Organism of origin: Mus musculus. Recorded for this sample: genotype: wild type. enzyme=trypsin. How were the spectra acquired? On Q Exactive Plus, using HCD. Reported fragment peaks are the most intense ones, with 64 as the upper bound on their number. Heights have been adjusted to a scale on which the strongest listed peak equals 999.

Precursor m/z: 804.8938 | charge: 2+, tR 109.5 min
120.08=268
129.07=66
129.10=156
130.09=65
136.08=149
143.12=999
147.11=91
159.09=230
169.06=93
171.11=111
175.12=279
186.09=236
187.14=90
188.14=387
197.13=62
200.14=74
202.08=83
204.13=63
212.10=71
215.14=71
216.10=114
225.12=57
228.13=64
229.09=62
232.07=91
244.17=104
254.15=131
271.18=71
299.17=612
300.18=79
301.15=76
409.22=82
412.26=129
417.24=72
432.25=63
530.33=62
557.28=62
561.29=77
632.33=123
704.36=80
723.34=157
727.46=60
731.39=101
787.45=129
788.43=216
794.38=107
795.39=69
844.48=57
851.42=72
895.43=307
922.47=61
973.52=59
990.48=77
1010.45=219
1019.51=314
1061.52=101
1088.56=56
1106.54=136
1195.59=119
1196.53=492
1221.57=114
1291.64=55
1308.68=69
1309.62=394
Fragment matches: 147.11 [y1 +K] | 432.25 [y3 +VE(+57.02)] | 561.29 [y4 +E] | 632.33 [y5 +A] | 731.39 [y6 +V] | 844.48 [y7 +L] | 973.52 [y8 +E] | 1088.56 [y9 +D] | 186.09 [b2 +GQ] | 129.10 [y1-H2O] | 130.09 [y1-NH3] | 169.06 [b2-NH3] | 120.08 [Imm-F]
Top hit: GQFSTDELVAEVE(+57.02)K
Confidence in the match: less likely, 35%
Also possible: anything else (more likely than not, 65%)
Observed mass: 1607.773 Da